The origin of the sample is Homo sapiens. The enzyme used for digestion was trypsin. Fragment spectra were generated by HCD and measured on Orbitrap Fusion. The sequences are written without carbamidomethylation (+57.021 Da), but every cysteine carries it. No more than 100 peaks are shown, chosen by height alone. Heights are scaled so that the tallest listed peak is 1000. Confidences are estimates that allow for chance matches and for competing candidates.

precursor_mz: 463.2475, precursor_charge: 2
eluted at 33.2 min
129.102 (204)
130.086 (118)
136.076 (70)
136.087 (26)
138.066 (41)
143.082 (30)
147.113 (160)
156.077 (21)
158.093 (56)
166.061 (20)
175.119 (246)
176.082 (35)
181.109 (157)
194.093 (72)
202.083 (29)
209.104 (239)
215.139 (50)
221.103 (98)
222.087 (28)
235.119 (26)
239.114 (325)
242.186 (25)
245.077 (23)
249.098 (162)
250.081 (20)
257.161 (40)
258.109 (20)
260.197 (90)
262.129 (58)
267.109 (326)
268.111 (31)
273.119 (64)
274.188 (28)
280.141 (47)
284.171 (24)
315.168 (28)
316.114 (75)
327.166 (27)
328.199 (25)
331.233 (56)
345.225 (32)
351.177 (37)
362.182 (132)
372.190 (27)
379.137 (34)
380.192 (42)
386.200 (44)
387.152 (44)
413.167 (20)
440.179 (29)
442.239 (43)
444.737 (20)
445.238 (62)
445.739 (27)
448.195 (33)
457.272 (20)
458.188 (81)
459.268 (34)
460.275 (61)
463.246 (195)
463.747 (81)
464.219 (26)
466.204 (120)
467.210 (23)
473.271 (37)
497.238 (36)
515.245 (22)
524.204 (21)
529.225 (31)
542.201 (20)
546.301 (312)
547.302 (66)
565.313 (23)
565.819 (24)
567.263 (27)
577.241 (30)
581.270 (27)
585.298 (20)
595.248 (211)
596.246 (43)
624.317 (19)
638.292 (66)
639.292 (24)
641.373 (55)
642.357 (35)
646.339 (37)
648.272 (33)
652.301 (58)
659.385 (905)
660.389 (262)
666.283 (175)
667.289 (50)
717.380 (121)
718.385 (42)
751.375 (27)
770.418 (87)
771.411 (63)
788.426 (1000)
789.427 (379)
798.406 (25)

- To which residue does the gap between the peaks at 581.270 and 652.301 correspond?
  Observed 71.031, residue mass 71.037, matched to alanine (A).

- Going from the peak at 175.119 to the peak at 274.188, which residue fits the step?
  The gap is 99.069, which matches valine (V), residue mass 99.068.

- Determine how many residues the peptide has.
  Number of residues: 8.

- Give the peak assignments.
  175.119 y1; 274.188 y2; 345.225 y3; 459.268 y4; 546.301 y5; 659.385 y6; 788.426 y7; 267.109 b2; 380.192 b3; 581.270 b5; 652.301 b6; 751.375 b7; 158.093 y1-NH3; 257.161 y2-NH3; 328.199 y3-NH3; 442.239 y4-NH3; 641.373 y6-H2O; 642.357 y6-NH3; 770.418 y7-H2O; 386.200 y7-NH3^2; 249.098 b2-H2O; 362.182 b3-H2O; 239.114 a2; 463.246 precursor^2; 202.083 int. SN; 273.119 int. SNA; 315.168 int. ISN; 372.190 int. SNAV; 268.111 b2 13C; 463.747 precursor^2 13C; 547.302 y5 13C; 660.389 y6 13C; 789.427 y7 13C

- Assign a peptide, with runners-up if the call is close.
  HEISNAVR (confidence 99%)

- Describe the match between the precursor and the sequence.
  +2.9 ppm, based on a calculated m/z of 463.2461.

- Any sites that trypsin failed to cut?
  Zero missed sites.

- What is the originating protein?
  Dehydrodolichyl diphosphate synthase complex subunit DHDDS (DHDDS, Q86SQ9), residues 160 to 167.

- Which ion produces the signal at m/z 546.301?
  The m/z 546.301 peak is y5, meaning the last 5 residues (SNAVR), charge 1+.